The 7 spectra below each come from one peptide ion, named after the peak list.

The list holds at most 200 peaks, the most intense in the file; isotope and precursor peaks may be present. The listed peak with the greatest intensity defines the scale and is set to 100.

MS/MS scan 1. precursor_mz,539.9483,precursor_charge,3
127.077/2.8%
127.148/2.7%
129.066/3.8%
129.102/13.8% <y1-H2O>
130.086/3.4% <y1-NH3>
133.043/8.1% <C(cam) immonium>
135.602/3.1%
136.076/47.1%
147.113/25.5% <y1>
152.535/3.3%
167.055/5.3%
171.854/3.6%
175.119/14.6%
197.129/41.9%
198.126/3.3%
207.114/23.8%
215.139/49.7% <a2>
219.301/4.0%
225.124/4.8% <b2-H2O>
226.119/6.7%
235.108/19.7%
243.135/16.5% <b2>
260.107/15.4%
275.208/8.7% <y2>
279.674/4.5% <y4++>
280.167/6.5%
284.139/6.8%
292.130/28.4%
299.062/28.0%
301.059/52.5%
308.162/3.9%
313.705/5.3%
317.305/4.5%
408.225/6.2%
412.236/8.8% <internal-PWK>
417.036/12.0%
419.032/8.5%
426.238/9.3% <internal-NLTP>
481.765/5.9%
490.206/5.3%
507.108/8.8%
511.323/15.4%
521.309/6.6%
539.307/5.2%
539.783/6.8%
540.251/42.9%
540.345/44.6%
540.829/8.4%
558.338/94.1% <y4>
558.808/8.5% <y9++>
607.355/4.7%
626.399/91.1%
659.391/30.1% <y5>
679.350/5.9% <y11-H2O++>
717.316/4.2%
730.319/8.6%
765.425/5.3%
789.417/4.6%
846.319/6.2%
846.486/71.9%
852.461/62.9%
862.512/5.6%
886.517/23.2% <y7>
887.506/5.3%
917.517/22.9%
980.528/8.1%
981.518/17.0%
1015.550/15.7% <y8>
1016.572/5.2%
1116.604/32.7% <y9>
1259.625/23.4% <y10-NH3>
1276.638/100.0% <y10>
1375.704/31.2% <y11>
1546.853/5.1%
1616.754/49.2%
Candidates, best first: {"EIVC[Carbamidomethyl]TENLTPWKK": "99%"}
PTMs: carbamidomethylation on C4
Bond coverage: 9 of 12
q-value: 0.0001
Observed mass: 1616.823 Da
Residues whose order the peaks leave open: E1-I2, N7-L8, P10-W11

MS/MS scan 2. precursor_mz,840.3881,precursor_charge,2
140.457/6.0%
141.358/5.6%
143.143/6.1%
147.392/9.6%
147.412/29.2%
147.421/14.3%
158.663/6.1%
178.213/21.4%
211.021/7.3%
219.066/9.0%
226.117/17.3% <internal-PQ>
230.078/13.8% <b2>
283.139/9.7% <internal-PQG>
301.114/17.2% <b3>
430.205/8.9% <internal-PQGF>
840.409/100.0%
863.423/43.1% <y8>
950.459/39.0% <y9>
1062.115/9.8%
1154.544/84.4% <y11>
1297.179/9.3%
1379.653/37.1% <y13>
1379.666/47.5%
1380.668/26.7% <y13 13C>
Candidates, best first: {"NDAPQGFSPQSYSGPK": "90%"}
PTMs: none
Bond coverage: 5 of 15
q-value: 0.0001
Observed mass: 1678.762 Da
Residues whose order the peaks leave open: N1-D2, P4-Q5, G6-F7, P9-K16

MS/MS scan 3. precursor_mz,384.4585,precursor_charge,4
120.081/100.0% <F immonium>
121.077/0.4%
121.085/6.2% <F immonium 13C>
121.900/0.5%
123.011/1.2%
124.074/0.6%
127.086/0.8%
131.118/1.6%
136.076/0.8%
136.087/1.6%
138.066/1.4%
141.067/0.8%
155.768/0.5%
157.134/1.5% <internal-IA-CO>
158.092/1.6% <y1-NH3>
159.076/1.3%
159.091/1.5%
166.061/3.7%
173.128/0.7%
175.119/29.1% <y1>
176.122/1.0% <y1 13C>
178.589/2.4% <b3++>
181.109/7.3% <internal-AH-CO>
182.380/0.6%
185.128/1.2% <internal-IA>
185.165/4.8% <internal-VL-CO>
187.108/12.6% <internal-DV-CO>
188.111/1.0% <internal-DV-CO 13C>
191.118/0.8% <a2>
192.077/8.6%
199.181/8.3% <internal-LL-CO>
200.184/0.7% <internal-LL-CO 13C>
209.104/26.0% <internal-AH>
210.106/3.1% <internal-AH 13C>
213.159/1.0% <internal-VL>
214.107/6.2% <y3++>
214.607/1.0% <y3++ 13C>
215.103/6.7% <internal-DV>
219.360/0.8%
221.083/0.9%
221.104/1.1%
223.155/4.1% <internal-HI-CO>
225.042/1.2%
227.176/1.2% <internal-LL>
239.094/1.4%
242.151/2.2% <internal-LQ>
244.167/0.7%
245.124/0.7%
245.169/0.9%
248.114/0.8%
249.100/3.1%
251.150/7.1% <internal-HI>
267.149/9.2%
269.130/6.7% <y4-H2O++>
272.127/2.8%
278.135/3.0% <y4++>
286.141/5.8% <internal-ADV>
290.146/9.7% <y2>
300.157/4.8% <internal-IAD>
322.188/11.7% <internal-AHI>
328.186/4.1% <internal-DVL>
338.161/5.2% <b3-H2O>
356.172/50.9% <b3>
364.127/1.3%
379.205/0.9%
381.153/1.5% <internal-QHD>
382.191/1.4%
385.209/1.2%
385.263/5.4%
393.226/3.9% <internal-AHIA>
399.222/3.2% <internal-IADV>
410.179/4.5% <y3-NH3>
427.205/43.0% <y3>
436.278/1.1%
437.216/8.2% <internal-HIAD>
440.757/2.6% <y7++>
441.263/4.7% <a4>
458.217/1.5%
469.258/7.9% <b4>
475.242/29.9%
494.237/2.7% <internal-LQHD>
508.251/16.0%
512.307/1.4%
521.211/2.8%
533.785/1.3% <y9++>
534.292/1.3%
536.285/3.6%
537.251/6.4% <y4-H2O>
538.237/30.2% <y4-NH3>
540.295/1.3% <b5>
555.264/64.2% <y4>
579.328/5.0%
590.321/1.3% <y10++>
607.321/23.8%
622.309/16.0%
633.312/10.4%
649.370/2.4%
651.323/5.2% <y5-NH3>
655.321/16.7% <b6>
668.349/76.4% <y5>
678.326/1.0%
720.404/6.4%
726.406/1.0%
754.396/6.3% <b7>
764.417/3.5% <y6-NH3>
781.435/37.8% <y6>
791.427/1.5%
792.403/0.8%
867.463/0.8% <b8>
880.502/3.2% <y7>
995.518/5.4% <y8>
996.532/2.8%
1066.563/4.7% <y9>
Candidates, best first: {"FAHIADVLLQHDR": "99%"}
PTMs: none
Bond coverage: 10 of 12
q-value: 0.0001
Observed mass: 1533.805 Da
Residues whose order the peaks leave open: F1-H3

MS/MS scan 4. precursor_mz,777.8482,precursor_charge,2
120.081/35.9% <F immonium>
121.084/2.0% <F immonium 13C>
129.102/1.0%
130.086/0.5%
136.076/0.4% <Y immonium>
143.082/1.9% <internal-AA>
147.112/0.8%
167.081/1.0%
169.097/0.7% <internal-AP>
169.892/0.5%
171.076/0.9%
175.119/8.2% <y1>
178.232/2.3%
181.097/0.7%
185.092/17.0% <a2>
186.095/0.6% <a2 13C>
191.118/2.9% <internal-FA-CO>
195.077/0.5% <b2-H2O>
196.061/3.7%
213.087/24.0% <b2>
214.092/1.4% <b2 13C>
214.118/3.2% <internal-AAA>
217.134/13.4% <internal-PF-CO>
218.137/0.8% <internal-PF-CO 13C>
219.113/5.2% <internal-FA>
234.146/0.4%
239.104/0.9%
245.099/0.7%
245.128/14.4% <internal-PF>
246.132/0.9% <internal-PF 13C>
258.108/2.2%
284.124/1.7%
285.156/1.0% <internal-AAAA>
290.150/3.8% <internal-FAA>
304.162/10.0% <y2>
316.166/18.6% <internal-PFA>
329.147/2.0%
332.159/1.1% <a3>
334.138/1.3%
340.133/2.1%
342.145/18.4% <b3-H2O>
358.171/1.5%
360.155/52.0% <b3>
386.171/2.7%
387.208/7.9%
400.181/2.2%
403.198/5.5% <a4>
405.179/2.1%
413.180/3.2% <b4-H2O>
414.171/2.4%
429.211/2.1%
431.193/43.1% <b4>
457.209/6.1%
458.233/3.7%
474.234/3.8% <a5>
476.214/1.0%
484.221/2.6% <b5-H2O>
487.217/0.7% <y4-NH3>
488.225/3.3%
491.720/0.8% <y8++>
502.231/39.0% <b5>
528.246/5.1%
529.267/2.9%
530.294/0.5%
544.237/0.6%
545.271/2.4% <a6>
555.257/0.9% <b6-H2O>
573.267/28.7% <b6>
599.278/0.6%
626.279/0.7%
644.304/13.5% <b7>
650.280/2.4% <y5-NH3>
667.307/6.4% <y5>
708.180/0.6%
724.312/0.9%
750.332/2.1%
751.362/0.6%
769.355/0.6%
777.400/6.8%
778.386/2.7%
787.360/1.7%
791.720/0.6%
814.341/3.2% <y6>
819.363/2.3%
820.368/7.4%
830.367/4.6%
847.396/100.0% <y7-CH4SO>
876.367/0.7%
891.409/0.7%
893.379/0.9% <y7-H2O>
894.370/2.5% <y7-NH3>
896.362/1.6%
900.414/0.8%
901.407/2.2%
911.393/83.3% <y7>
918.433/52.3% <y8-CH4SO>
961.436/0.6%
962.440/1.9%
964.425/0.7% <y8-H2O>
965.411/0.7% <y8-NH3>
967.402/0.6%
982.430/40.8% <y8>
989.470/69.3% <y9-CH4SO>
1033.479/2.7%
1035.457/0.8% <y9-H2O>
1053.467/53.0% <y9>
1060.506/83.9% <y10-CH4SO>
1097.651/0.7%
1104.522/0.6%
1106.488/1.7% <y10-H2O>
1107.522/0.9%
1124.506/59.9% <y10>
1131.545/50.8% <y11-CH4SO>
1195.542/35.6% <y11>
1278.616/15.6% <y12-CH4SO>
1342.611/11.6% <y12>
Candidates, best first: {"DPFAAAAPM[Oxidation]YAEER": "99%"}
PTMs: oxidation on M9
Bond coverage: 10 of 13
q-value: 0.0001
Observed mass: 1553.682 Da
Residues whose order the peaks leave open: D1-P2, Y10-E12

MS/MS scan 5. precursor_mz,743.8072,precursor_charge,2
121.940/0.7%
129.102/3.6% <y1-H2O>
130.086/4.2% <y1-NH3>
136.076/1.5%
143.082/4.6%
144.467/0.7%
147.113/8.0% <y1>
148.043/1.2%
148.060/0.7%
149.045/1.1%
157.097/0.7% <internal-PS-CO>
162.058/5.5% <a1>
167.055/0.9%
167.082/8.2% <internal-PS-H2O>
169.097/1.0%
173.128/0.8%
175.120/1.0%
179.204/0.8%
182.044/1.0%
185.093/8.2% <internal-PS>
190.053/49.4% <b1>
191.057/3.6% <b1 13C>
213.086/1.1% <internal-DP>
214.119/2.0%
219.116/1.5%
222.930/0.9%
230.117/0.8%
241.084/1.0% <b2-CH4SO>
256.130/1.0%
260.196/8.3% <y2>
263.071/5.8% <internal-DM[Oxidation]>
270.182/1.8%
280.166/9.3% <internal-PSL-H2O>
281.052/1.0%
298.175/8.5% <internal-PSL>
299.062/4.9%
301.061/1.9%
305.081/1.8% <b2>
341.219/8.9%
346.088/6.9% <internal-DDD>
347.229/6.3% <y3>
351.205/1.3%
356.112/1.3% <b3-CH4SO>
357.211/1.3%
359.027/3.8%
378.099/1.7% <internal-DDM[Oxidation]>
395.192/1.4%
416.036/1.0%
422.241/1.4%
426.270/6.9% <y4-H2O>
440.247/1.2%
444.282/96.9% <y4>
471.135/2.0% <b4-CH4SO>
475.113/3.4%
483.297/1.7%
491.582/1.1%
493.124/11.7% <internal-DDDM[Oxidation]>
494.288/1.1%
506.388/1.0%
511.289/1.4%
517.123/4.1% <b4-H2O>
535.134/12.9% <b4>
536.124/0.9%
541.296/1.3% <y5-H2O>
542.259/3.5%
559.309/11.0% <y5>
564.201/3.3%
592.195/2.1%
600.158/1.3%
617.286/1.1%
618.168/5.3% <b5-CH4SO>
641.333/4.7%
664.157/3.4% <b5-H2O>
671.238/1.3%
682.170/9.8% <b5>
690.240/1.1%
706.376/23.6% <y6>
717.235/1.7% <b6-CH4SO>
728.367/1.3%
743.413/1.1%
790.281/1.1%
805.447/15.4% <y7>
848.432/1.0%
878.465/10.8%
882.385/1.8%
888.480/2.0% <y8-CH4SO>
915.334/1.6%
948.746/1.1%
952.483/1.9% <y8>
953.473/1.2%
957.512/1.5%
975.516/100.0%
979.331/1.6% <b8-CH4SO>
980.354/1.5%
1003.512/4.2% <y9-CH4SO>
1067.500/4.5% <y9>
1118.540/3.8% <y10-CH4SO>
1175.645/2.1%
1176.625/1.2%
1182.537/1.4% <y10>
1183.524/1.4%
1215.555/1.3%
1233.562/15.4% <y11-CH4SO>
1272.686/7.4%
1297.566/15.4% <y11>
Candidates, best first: {"[Acetyl]-M[Oxidation]DDDM[Oxidation]VFDPSLK": "99%"}
PTMs: acetylation on the N-terminus, oxidation on M1 and oxidation on M5
Bond coverage: 11 of 11
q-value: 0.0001
Observed mass: 1485.600 Da
Residues whose order the peaks leave open: none

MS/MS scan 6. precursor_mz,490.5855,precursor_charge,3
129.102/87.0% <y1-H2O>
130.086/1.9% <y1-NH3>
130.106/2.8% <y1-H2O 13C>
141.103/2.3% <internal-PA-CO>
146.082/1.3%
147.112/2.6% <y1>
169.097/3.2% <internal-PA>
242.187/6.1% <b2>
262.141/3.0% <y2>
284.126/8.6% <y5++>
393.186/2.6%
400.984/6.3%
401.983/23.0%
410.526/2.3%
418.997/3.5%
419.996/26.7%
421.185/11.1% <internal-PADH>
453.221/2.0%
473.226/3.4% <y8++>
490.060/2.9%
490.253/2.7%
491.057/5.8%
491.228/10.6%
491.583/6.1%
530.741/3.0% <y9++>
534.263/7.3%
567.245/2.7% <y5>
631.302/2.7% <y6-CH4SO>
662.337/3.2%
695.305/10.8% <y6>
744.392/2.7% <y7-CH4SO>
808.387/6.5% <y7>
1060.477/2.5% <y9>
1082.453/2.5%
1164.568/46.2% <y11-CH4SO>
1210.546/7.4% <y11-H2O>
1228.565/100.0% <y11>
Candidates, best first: {"IKPADHIQSM[Oxidation]ADK": "99%"}
PTMs: oxidation on M10
Bond coverage: 8 of 12
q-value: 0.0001
Observed mass: 1468.735 Da
Residues whose order the peaks leave open: I1-K2, P3-A4, S9-A11

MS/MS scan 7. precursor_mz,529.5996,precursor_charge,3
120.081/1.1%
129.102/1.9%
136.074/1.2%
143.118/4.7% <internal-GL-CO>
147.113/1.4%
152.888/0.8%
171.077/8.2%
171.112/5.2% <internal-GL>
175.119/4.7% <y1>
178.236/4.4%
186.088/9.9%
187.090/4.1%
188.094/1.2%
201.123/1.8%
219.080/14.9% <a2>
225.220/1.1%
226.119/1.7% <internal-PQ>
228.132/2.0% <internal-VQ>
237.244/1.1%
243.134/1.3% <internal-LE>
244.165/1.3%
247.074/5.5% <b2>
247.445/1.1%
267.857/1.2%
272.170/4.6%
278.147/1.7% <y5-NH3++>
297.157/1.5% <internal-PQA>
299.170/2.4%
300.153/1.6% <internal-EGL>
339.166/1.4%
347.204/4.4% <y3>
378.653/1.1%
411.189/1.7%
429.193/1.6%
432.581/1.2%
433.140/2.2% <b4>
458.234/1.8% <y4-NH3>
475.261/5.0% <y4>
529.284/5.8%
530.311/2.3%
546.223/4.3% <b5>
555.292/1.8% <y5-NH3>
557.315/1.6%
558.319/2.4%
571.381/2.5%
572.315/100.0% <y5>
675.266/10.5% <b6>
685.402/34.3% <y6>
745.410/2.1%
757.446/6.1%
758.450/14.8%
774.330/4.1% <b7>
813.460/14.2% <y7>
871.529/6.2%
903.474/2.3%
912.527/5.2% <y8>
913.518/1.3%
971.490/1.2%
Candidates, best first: {"DMEGLEVQLPQATR": "99%"}
PTMs: none
Bond coverage: 10 of 13
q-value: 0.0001
Observed mass: 1585.777 Da
Residues whose order the peaks leave open: D1-M2, E3-G4, A12-T13

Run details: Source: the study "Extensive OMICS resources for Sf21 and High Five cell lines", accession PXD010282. The study covers Spodoptera frugiperda and Trichoplusia ni. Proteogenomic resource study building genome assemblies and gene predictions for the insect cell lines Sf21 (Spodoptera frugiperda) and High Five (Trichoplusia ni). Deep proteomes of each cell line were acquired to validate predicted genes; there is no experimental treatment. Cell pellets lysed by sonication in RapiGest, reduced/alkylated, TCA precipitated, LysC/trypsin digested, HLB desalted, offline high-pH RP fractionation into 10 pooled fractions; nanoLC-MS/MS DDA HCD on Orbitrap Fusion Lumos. Protein digestion was performed with trypsin. Processing: isotope clusters collapsed and converted to charge 1; other peaks left as measured.